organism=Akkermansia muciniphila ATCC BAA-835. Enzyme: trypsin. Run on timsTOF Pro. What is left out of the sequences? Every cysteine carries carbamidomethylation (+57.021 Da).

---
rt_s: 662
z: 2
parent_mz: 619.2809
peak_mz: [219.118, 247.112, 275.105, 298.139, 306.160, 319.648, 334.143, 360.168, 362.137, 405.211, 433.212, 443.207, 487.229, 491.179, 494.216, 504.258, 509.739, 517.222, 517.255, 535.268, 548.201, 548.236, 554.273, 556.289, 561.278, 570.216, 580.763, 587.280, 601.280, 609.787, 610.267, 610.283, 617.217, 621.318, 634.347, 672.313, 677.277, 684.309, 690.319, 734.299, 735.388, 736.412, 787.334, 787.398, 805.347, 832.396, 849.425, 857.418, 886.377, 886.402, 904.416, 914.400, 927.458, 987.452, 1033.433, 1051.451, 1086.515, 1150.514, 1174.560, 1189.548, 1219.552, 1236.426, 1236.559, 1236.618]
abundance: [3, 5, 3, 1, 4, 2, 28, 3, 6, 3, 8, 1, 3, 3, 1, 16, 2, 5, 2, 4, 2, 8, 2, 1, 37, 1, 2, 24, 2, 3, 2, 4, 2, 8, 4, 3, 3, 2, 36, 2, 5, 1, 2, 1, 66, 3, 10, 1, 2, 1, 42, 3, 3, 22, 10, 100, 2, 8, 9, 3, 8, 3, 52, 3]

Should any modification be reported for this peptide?
Yes. Mods: oxidation on M3.

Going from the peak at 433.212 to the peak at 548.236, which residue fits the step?
Between the peaks lies a gap of 115.024, matching aspartate (D), for which the residue mass is 115.027.

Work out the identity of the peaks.
int. VM(+15.99) 247.112 | y2 306.160 | b3 334.143 | int. M(+15.99)VD 362.137 | b4 433.212 | y4-NH3 487.229 | int. M(+15.99)VDE 491.179 | y4 504.258 | y9-H2O^2+ 517.222 | b5 548.236 | y5 561.278 | prec-CH4SO^2+ 587.280 | y6-H2O 672.313 | b6 677.277 | y6 690.319 | b7 734.299 | y7-H2O 787.334 | y7 805.347 | y8-H2O 886.402 | y8 904.416 | y9-CH4SO 987.452 | y9-H2O 1033.433 | y9 1051.451 | y10-CH4SO 1086.515 | y10 1150.514

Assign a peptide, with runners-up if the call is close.
SVM(+15.99)VDEGPTMR [high]

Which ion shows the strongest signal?
The ion y9 gives the peak at m/z 1051.451; it corresponds to the last 9 residues (MVDEGPTMR), charge 1+.

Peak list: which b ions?
b3, b4, b5, b6 and b7.